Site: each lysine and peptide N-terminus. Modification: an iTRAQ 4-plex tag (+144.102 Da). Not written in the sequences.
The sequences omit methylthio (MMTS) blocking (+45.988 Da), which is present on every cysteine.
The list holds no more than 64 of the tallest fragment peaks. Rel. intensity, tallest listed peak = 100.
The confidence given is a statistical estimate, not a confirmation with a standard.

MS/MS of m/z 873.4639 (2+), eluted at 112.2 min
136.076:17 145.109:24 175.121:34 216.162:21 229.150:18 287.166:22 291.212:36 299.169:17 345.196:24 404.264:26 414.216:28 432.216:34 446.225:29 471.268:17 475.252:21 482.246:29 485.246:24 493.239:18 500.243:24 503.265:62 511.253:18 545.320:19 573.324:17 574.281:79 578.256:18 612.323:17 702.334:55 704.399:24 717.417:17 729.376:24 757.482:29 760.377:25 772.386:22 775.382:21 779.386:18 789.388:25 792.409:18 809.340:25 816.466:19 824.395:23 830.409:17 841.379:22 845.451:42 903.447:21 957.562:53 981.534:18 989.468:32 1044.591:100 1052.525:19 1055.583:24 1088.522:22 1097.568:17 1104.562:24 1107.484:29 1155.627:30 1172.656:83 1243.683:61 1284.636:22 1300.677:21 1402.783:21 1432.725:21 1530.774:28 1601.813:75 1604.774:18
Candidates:
  AESAAQSAEVLVSAIR (confident)
Mods: only the fixed ones
Chemical formula: C71[13C]3H128N21[15N]O26
Calculated monoisotopic mass: 1744.9441 Da
Cleavages seen: 10 of 15
Neutral mass: 1744.913 Da
Residues whose order the peaks leave open: E2-S3, A8-E9, L11-V12, S13-I15
Peak labels:
y10: 1044.591
y11: 1172.656
b5: 574.281
b4: 503.265
y12: 1243.683
b6: 702.334
y9: 957.562
b3: 432.216
y1: 175.121
b9: 989.468
y11-NH3: 1155.627
y7: 757.482
y15: 1530.774
b3-H2O: 414.216
b7: 789.388
b4-H2O: 485.246
cleaved tag: 145.109
b10: 1088.522
b12: 1300.677

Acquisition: Species of origin: Acidithiobacillus ferrooxidans ATCC 53993. Sample details: strain: ATCC 53993; material: cells; itraq mix: control (114), adapted to 100 mM CdSO4 (115), 60 min shock in 75 mM CdSO4 (116). Protein digestion was performed with trypsin. Instrument for these spectra: TripleTOF 5600.